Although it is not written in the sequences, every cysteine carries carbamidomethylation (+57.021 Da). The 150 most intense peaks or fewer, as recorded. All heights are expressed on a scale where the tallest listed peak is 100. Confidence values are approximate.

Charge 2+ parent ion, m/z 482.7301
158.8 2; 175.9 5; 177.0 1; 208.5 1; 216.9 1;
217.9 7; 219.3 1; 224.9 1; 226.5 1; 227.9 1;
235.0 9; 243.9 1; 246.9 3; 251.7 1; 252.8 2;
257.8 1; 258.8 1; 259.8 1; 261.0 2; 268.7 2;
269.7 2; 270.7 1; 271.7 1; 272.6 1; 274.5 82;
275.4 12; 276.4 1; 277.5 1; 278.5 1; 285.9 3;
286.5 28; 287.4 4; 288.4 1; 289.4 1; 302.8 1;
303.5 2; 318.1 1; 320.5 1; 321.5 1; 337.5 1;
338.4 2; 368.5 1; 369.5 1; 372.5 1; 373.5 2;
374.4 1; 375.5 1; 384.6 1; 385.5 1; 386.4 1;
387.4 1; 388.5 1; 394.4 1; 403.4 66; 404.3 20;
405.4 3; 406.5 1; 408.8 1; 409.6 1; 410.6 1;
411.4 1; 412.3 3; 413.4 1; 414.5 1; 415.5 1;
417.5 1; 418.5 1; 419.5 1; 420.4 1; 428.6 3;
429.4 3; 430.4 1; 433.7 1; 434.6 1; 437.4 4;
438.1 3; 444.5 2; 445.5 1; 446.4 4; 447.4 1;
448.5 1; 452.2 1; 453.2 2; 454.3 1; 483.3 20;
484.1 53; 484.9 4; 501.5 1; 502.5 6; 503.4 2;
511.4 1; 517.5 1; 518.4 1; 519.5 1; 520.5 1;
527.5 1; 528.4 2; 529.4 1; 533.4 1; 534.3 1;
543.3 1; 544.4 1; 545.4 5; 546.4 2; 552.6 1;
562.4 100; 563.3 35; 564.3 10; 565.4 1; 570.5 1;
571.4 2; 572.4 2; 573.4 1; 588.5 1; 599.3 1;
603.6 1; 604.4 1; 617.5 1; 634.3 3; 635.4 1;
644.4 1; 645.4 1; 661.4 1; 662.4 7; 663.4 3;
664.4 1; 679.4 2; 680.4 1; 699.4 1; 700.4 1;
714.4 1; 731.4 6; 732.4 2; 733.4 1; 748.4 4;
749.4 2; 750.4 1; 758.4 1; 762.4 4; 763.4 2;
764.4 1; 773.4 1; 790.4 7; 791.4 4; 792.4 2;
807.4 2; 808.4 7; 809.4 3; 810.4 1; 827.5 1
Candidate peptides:
1) REM(ox)EEVR	85%
2) something unlisted	15%
Formula: C37H65N13O15S | Precursor error: +1.3 ppm | Matched intensity: 54% | Bonds covered: 4 of 6 | From protein: Ankyrin repeat and MYND domain containing 1 (Ankmy1, A0A8I5ZQ67) | Neutral mass: 963.446 Da
Ion assignments:
y2 274.5
b2 286.5
y3 403.4
y3 isotope 404.3
b4-NH3 545.4
b4-NH3 isotope 546.4
b4 562.4
b4 isotope 563.3
y5-NH3 662.4
y5-NH3 isotope 663.4
y6 808.4
y6 isotope 809.4

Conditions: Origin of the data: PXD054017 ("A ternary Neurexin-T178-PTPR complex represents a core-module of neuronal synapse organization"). The study's record names Mus musculus and Rattus norvegicus. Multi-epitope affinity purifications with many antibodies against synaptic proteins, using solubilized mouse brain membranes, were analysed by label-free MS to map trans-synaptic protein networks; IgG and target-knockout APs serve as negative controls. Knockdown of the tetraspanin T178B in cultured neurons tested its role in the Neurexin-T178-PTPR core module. Experimental condition: material: brain membrane fraction; treatment: control IgG affinity purification; method: Orbitrap Elite, CID top10. Digestion of the proteins employed trypsin. Frag. method: CID. The fragment scans are low resolution (about ±0.5 m/z).